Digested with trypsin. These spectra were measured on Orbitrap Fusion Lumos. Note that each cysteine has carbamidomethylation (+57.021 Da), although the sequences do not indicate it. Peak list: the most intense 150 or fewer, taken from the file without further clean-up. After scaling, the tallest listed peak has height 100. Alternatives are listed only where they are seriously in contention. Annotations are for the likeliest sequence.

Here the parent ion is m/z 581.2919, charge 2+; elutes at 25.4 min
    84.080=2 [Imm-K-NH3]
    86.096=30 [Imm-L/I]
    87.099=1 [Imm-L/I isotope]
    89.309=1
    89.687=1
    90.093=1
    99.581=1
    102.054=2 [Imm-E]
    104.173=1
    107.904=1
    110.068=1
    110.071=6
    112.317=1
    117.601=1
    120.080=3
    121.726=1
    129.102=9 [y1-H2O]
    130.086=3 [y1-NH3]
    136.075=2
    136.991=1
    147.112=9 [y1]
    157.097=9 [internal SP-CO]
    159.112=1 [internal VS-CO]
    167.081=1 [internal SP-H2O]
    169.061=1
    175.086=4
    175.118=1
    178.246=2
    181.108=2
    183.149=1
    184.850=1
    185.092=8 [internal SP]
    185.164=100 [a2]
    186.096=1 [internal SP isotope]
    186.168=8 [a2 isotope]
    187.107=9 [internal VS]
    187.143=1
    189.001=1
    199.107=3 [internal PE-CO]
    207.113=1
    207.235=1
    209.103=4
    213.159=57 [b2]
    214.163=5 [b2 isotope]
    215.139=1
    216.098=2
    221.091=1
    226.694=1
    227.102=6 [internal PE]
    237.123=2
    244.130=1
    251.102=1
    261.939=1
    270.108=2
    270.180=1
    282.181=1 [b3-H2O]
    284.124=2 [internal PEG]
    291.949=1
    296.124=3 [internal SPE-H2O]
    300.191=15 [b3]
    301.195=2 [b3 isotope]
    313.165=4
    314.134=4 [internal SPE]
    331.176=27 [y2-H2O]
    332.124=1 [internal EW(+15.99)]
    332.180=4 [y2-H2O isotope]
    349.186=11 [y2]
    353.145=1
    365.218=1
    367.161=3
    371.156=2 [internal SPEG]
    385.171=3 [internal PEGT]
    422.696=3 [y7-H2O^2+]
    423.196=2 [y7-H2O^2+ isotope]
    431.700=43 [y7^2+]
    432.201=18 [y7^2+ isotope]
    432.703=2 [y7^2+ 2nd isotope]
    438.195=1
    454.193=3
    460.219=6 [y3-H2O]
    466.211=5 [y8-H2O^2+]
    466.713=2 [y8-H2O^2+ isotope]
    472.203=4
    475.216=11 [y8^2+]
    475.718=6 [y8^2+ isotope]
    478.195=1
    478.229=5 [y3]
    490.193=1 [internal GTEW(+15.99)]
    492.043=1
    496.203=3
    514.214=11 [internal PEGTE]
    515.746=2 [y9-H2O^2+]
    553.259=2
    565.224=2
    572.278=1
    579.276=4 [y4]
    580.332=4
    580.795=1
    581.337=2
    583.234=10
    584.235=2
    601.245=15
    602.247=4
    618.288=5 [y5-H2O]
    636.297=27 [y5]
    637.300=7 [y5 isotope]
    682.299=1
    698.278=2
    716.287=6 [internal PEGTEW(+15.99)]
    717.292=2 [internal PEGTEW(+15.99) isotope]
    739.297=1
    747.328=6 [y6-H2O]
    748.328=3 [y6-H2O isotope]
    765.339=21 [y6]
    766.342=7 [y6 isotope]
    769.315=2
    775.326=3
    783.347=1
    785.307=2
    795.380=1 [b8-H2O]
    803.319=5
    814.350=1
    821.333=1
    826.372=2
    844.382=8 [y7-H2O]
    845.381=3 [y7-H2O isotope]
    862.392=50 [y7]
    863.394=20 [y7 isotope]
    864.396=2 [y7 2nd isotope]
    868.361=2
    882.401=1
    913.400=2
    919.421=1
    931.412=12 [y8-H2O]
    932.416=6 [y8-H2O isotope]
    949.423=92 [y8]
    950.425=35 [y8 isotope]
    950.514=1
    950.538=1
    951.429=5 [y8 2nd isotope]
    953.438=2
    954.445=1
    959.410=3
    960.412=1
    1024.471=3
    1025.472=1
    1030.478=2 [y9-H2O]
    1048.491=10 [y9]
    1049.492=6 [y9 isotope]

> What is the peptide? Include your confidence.
IVSPEGTEW(+15.99)K [0.90]

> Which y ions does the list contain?
y1, y2, y3, y4, y5, y6, y7, y8 and y9.

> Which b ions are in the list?
b2 and b3.

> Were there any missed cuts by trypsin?
No, none.

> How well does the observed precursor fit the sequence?
The mass error is -1.8 ppm, as the calculated m/z is 581.2930.